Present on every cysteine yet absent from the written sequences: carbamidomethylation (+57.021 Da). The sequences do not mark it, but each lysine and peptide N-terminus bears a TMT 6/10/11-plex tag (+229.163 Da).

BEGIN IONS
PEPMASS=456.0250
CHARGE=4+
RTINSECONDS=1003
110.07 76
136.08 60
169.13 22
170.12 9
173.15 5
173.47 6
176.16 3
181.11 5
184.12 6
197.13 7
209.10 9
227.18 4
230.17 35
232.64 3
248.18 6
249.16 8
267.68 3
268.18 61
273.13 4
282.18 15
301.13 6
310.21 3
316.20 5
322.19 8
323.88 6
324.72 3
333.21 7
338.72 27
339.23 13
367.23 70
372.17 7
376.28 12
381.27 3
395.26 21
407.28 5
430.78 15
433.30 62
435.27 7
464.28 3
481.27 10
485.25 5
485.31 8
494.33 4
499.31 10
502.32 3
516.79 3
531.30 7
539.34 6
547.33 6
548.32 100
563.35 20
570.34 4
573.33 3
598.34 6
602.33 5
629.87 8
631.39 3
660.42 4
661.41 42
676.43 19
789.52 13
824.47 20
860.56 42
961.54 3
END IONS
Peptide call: HPVIIAHYIN(deam)GK - firm, 99%
PTMs: deamidation on N10
Molecular formula: C80[13C]8H139N19[15N]2O20
Explained intensity: 83%
From protein: Large ribosomal subunit protein mL43 (CTHT_0025660, G0S614)
Observed mass: 1820.071 Da
Peak annotations:
110.07 imm(H)
136.08 imm(Y)
169.13 internal-PV-CO
181.11 internal-AH-CO
184.12 b1^2+
197.13 internal-PV
209.10 internal-AH
227.18 internal-II
230.17 cleaved tag
232.64 b2^2+
273.13 internal-HY-CO
282.18 b3^2+
301.13 internal-HY
310.21 internal-PVI
322.19 internal-IAH
333.21 b7^3+
338.72 b4^2+
339.23 a1
367.23 b1
372.17 internal-AHY
376.28 y1
395.26 b5^2+
430.78 b6^2+
433.30 y2
435.27 internal-IIAH
464.28 b2
481.27 y6^2+
485.25 internal-IAHY
494.33 internal-PVIIA
499.31 b7^2+
516.79 y7^2+
531.30 y3-NH3
548.32 y3
563.35 b3
573.33 y8^2+
629.87 y9^2+
631.39 internal-PVIIAH
661.41 y4
676.43 b4
789.52 b5
824.47 y5
860.56 b6
961.54 y6

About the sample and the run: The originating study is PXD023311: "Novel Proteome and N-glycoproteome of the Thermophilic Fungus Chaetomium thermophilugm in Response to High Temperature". Origin (species): Thermochaetoides thermophila. Protease for the digest: trypsin. Fragmentation was carried out by HCD, with Q Exactive Plus as the instrument.